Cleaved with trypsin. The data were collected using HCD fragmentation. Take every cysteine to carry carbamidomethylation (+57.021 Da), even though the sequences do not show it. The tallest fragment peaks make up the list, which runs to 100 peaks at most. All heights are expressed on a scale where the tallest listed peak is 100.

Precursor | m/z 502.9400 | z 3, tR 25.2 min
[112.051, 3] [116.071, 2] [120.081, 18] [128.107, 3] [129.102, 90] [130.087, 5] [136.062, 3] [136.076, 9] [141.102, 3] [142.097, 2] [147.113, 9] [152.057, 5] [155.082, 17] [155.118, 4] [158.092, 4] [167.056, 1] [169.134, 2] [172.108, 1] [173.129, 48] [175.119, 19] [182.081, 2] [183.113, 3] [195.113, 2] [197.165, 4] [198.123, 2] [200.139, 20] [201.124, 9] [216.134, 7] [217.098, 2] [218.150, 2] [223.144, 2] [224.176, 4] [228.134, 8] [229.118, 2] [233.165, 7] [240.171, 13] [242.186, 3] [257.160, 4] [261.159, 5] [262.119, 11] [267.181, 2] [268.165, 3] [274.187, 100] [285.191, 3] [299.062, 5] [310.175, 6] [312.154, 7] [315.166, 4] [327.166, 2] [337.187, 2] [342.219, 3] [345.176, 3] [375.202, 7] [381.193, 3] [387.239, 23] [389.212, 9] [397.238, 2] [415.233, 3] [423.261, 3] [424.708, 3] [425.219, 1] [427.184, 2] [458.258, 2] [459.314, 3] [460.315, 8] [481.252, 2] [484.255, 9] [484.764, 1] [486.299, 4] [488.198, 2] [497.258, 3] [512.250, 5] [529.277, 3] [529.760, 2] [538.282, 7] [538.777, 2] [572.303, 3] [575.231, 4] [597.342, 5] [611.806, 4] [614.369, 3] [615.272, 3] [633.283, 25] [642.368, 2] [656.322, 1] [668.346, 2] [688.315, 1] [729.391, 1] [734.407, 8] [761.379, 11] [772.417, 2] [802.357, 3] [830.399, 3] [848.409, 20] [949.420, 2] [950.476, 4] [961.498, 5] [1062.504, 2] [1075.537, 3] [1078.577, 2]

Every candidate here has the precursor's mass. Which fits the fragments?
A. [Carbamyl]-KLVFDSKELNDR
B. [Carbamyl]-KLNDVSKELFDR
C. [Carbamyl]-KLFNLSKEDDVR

[Carbamyl]-KLFNLSKEDDVR, listed as C.

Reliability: 0.90
Peak labels:
| m/z | ion |
|---|---|
| 175.119 | y1 |
| 274.187 | y2 |
| 389.212 | y3 |
| 195.113 | y3^2 |
| 633.283 | y5 |
| 761.379 | y6 |
| 381.193 | y6^2 |
| 848.409 | y7 |
| 424.708 | y7^2 |
| 961.498 | y8 |
| 481.252 | y8^2 |
| 1075.537 | y9 |
| 611.806 | y10^2 |
| 668.346 | y11^2 |
| 172.108 | b1 |
| 285.191 | b2 |
| 158.092 | y1-NH3 |
| 257.160 | y2-NH3 |
| 615.272 | y5-H2O |
| 830.399 | y7-H2O |
| 529.760 | y9-NH3^2 |
| 267.181 | b2-H2O |
| 268.165 | b2-NH3 |
| 415.233 | b3-NH3 |
| 529.277 | b4-NH3 |
| 729.391 | b6-NH3 |
| 497.258 | p-NH3^3 |
| 315.166 | internal NLS |
| 327.166 | internal SKE-H2O |
| 345.176 | internal SKE |
| 375.202 | internal LFN |
| 458.258 | internal LSKE |
| 488.198 | internal KEDD |
| 120.081 | Imm-F |